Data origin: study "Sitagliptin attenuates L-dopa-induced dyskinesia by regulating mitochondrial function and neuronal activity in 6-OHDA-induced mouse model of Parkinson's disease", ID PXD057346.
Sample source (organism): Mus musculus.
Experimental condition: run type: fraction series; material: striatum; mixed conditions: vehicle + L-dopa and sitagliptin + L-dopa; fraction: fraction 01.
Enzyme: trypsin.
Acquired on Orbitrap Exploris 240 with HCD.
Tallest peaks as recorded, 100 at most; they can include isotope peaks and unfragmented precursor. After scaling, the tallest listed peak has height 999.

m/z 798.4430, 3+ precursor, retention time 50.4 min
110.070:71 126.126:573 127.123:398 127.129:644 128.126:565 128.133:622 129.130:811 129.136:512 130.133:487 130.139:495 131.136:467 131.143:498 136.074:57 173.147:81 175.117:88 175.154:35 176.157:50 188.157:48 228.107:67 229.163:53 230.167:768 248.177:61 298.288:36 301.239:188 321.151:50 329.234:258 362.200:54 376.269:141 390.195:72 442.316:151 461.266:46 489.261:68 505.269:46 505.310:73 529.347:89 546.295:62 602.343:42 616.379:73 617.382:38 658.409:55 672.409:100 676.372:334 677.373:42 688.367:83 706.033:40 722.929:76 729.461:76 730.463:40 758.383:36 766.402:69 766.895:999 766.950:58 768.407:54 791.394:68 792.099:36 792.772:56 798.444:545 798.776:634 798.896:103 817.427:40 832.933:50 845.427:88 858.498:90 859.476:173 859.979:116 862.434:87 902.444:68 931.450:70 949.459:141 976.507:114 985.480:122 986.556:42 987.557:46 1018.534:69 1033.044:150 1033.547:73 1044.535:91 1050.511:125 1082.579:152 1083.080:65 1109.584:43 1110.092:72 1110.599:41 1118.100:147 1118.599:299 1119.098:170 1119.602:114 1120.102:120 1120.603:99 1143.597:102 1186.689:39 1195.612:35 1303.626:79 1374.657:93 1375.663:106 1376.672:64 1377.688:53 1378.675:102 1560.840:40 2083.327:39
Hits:
1. (+229.16)-VISSIEQK(+229.16)TSADGNEK(+229.16) (0.99)
Mods: a TMT 6/10/11-plex tag on the N-terminus, a TMT 6/10/11-plex tag on K8 and a TMT 6/10/11-plex tag on K16
Molecular formula: C94[13C]12H180N23[15N]3O35
Calculated monoisotopic mass: 2392.3418 Da
Mass error: -14.5 ppm
From protein: 14-3-3 protein gamma (Ywhag, P61982)
Location: 62-77
Protein's organism: Mus musculus
Neutral mass: 2392.307 Da
Peaks accounted for:
  126.126 tag reporter
  127.123 tag reporter
  127.129 tag reporter
  128.126 tag reporter
  128.133 tag reporter
  129.130 tag reporter
  129.136 tag reporter
  130.133 tag reporter
  130.139 tag reporter
  131.136 tag reporter
  131.143 tag reporter
  230.167 intact tag
  301.239 a_1
  329.234 b_1
  376.269 y_1
  442.316 b_2
  505.310 y_2
  529.347 b_3
  616.379 b_4
  617.382 b_4 isotope
  672.409 b_8++
  676.372 y_4
  677.373 y_4 isotope
  722.929 b_9++
  729.461 b_5
  730.463 b_5 isotope
  768.407 y_10++
  791.394 y_5
  792.772 p-NH3+++
  798.444 p+++
  798.776 p+++ isotope
  832.933 y_11++
  858.498 b_6
  859.476 b_12++
  859.979 b_12++ isotope
  862.434 y_6
  931.450 y_7-H2O
  949.459 y_7
  976.507 y_14++
  986.556 b_7
  987.557 b_7 isotope
  1033.044 y_15++
  1033.547 y_15++ isotope
  1050.511 y_8